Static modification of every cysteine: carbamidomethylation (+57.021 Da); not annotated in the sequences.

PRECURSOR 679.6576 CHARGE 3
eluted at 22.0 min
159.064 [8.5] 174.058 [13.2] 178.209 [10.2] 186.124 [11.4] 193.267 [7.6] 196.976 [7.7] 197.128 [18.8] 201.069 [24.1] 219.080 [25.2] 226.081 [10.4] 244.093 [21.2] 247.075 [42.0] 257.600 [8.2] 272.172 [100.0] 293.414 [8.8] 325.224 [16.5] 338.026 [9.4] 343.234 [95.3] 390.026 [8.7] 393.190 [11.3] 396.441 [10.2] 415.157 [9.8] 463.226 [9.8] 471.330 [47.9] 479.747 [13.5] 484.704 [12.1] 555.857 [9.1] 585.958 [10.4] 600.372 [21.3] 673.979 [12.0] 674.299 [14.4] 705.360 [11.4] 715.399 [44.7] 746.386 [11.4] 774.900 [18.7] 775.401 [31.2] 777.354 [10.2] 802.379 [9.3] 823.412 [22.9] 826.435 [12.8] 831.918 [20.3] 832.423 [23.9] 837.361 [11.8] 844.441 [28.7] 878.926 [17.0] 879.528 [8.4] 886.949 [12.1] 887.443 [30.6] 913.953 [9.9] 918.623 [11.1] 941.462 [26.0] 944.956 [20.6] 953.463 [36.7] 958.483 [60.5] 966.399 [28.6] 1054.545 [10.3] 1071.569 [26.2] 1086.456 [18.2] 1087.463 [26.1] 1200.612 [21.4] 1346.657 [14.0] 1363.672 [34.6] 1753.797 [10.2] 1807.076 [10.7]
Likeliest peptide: MDQNGKYELNEDEKPVK [firm]
PTMs: none | Elemental formula: C86H137N23O32S | Calculated mass: 2035.9521 Da | Explained intensity: 68% | Cleavages seen: 14 of 16 | Protein match: VWFA domain-containing protein (Fjoh_2058, A5FI82) | Position in protein: 1200-1216 | Neutral mass: 2035.951 Da
Peak assignments: 186.124 is GK internal; 197.128 is PV internal; 219.080 is a2; 244.093 is DQ internal; 247.075 is b2; 325.224 is y3-H2O; 343.234 is y3; 415.157 is DQNG internal; 471.330 is y4; 479.747 is y8^2; 600.372 is y5; 673.979 is precursor-NH3^3; 674.299 is b6; 715.399 is y6; 746.386 is y12^2; 774.900 is y13^2; 775.401 is y13^2 13C; 823.412 is y14-NH3^2; 826.435 is y7-H2O; 831.918 is y14^2; 832.423 is y14^2 13C; 837.361 is b7; 844.441 is y7; 886.949 is y15-H2O^2; 887.443 is y15-NH3^2; 941.462 is y8-NH3; 944.956 is y16-NH3^2; 953.463 is y16^2; 958.483 is y8; 966.399 is b8; 1054.545 is y9-NH3; 1071.569 is y9; 1200.612 is y10; 1346.657 is y11-NH3; 1363.672 is y11

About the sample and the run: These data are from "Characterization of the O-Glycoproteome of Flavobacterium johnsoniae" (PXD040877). Organism: Flavobacterium johnsoniae UW101. Sample conditions: strain: UW101; extract: SDS-PAGE gel bands, trypsin digest. Peptides were generated by digestion with trypsin. Measurements were performed with Orbitrap Fusion Lumos as the instrument.